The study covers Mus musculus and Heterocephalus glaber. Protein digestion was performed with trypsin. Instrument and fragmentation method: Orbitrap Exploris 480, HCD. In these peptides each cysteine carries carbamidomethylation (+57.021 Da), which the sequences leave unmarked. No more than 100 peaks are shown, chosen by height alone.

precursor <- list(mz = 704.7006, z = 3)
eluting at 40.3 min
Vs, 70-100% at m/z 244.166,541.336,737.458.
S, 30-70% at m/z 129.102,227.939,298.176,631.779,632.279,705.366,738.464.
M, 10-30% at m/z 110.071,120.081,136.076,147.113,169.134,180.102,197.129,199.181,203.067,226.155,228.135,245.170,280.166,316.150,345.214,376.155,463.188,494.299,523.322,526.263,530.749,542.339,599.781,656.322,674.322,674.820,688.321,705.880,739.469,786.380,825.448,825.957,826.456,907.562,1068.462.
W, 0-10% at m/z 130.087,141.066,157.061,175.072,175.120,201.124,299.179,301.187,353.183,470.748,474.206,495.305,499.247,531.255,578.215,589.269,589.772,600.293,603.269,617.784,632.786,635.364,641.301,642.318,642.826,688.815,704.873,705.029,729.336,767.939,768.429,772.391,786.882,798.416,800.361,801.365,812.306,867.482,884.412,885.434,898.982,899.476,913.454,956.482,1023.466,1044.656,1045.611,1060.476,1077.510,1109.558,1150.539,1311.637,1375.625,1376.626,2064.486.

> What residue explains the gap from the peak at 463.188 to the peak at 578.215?
gap=115.027; residue=aspartate (D); residue mass=115.027

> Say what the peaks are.
737.458 -> y7, 244.166 -> y2, 541.336 -> y5, 738.464 -> y7 isotope, 129.102 -> y1-H2O, 631.779 -> b11²⁺, 298.176 -> internal PVT, 632.279 -> b11²⁺ isotope, 345.214 -> y3, 316.150 -> b3, 203.067 -> b2, 110.071 -> Imm-H, 825.448 -> y15²⁺, 169.134 -> internal PV-CO, 542.339 -> y5 isotope, 226.155 -> y2-H2O, 907.562 -> y9, 147.113 -> y1, 494.299 -> internal PVPVT, 197.129 -> internal PV, 280.166 -> internal PVT-H2O, 688.321 -> b12²⁺, 523.322 -> y5-H2O, 136.076 -> Imm-Y, 376.155 -> internal DLM[+15.9949], 786.380 -> b14²⁺, 245.170 -> y2 isotope, 1068.462 -> b9, 463.188 -> b4, 739.469 -> y7 2nd isotope, 1311.637 -> b12-CH4SO, 1375.625 -> b12, 767.939 -> y14²⁺, 632.786 -> b11²⁺ 2nd isotope, 603.269 -> b10²⁺, 578.215 -> b5, 1376.626 -> b12 isotope, 175.072 -> a2, 898.982 -> y16²⁺, 201.124 -> internal VT, 786.882 -> b14²⁺ isotope, 130.087 -> y1-NH3, 495.305 -> internal PVPVT isotope, 299.179 -> internal PVT isotope, 899.476 -> y16²⁺ isotope, 812.306 -> b7

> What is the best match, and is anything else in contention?
SDLM[+15.9949]DYAKQHGIPVPVTPK
How sure: 0.99
Alternative assignments: n/a